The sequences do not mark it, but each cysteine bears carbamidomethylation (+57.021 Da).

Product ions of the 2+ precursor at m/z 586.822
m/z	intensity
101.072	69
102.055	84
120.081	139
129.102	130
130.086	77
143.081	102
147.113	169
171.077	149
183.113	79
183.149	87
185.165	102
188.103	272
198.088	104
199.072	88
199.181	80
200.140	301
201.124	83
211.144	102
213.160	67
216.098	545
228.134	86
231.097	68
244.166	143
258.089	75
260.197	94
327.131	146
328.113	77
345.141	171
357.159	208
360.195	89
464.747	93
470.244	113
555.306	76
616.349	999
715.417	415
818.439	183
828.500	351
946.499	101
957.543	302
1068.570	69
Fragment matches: {"y1 +K": 147.11, "y2 +L": 260.20, "y5 +PCV": 616.35, "y6 +V": 715.42, "y7 +I": 828.50, "y8 +E": 957.54, "b2 +NT": 216.10, "b3 +E": 345.14, "y1-18": 129.10, "y1-17": 130.09, "b2-18": 198.09, "b2-17": 199.07, "b3-18": 327.13, "b3-17": 328.11, "a2": 188.10, "internal-IV-28": 185.17, "internal-IV": 213.16, "internal-TE": 231.10, "internal-PC": 258.09, "internal-VPC": 357.16, "internal-IVPC": 470.24, "imm. E": 102.06}
Best hit: NTEIVPCVLK (confidence 99%)
Modifications: only the fixed ones; Intensity explained: 70%; Backbone bonds with an ion: 6 of 9; Organism: Homo sapiens; Neutral mass: 1171.629 Da

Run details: This sample is of Homo sapiens origin. Experimental condition: material: colorectal tissue, microdissected cells (FFPE); clinical group: normal mucosa. enzyme=trypsin. Ion dissociation was performed by HCD.